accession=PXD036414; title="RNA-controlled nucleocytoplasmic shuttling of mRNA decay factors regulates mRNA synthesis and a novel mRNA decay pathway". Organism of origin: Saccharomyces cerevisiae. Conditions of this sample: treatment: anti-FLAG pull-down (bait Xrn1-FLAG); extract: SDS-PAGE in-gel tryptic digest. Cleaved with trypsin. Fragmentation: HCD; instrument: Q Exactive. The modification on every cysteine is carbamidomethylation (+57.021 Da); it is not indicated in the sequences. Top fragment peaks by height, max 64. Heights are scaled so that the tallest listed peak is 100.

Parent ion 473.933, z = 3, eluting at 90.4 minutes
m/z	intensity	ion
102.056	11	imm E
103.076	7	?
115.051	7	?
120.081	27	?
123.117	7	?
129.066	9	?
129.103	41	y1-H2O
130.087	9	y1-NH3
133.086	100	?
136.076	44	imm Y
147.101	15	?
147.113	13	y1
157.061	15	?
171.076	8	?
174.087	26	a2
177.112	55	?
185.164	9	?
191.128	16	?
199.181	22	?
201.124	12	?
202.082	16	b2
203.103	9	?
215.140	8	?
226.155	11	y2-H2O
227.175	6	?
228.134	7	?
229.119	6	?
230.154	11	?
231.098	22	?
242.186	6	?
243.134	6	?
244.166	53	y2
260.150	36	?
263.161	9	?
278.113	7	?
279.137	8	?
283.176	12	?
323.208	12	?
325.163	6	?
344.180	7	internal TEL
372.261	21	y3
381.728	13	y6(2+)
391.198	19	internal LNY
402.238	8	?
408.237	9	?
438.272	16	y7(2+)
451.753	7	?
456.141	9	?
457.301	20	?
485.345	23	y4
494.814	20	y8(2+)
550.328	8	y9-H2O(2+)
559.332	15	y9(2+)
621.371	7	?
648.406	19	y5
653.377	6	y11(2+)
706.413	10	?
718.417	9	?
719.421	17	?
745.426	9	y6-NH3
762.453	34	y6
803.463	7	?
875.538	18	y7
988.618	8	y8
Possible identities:
#1 NSTELLNYLKPK, near certain
Mods: none
Calculated mass: 1418.7769 Da
Matched intensity: 44%
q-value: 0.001
Protein match: m7GpppN-mRNA hydrolase (DCP2, P53550)
Neutral mass: 1418.777 Da